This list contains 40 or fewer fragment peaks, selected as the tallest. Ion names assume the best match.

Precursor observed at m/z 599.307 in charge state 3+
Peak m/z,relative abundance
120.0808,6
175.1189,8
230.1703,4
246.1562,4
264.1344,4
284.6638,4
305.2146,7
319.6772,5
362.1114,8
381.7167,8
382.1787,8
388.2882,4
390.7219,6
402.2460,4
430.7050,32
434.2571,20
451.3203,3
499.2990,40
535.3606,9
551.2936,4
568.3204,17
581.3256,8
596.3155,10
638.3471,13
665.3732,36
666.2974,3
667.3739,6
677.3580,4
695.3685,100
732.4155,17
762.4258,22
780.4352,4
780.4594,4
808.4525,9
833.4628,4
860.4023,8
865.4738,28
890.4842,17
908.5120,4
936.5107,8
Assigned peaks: {"175.1189": "y1", "246.1562": "y2", "402.2460": "y4", "499.2990": "y5", "666.2974": "y6", "382.1787": "y7 2+", "860.4023": "y8", "430.7050": "y8 2+", "434.2571": "b1", "581.3256": "b2", "638.3471": "b3", "695.3685": "b4", "808.4525": "b5", "865.4738": "b6", "936.5107": "b7", "568.3204": "y6-H3PO4", "284.6638": "y6-H3PO4 2+", "665.3732": "y7-H3PO4", "762.4258": "y8-H3PO4", "381.7167": "y8-H3PO4 2+", "833.4628": "y9-H3PO4", "890.4842": "y10-H3PO4", "677.3580": "b4-H2O", "667.3739": "a4", "780.4594": "a5", "908.5120": "a7", "362.1114": "int. PPS(+79.97)", "120.0808": "immonium F", "305.2146": "whole tag"}
Proposed sequence: (+304.21)-EFGGIGAPPS(+79.97)PGVAR
Probability correct: 99%
Modified residues: a TMTpro tag on the N-terminus and phosphorylation on S10
Monoisotopic mass: 1794.8990 Da
Explained intensity: 86%
Cleavages seen: 13 of 14
Protein's organism: Homo sapiens
Order not fixed by the main ion series: G12-V13

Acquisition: Sampled organism(s): Homo sapiens. The sample: material: cortical organoids. Digest: trypsin. Recorded with HCD fragmentation (instrument: Orbitrap Fusion Lumos).